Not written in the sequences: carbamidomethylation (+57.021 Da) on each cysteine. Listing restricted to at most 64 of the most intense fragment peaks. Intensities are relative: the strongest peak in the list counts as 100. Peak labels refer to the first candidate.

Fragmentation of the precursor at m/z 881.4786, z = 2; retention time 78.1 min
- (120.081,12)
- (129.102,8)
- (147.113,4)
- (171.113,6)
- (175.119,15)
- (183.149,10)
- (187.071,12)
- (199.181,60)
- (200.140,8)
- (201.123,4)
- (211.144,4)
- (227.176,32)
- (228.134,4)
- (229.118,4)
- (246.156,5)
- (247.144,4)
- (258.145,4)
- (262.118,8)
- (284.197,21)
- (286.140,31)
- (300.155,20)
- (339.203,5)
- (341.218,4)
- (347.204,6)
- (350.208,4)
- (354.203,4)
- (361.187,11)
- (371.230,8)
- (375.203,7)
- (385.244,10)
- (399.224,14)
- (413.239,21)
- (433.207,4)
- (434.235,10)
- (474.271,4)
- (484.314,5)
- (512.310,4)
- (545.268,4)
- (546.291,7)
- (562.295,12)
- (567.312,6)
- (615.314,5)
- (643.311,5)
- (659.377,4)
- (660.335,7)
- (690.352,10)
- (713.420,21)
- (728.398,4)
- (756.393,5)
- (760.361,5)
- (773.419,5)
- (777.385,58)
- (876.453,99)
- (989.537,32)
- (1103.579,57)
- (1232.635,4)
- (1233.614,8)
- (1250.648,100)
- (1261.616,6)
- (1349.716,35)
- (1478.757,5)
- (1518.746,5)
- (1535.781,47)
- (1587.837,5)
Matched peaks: 120.081 is imm F; 171.113 is internal-IG; 175.119 is y1; 187.071 is internal-GE; 199.181 is a2; 200.140 is internal-NI-CO; 201.123 is internal-EV-CO; 227.176 is b2; 228.134 is internal-NI; 229.118 is internal-EV; 246.156 is y2; 247.144 is internal-VF; 262.118 is internal-FN; 284.197 is b3; 286.140 is internal-GEV; 300.155 is internal-IGE; 347.204 is y3; 361.187 is internal-VFN; 375.203 is internal-FNI; 385.244 is a4; 399.224 is internal-IGEV; 413.239 is b4; 433.207 is internal-GEVF; 434.235 is y4; 474.271 is internal-VFNI; 484.314 is a5; 512.310 is b5; 545.268 is y5-NH3; 562.295 is y5; 659.377 is b6; 690.352 is y6; 756.393 is b7-NH3; 760.361 is y7-NH3; 773.419 is b7; 777.385 is y7; 876.453 is y8; 989.537 is y9; 1103.579 is y10; 1232.635 is y11-H2O; 1233.614 is y11-NH3; 1250.648 is y11; 1349.716 is y12; 1478.757 is y13; 1518.746 is y14-NH3; 1535.781 is y14; 1587.837 is b15
Peptide candidates:
  LIGEVFNIVSQQSTAR (99%)
PTMs: none; Calculated mass: 1760.9421 Da; Species: Homo sapiens; Residues the ladder does not order: none

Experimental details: This sample is of Homo sapiens origin. Sample conditions: clinical group: histologically normal; time: adult; material: frontal cortex; extract: SDS-PAGE gel protein fractionation; method: gel fractionation, LTQ Orbitrap Elite; fraction: 03. Digestion of the proteins employed trypsin. Ions fragmented via HCD.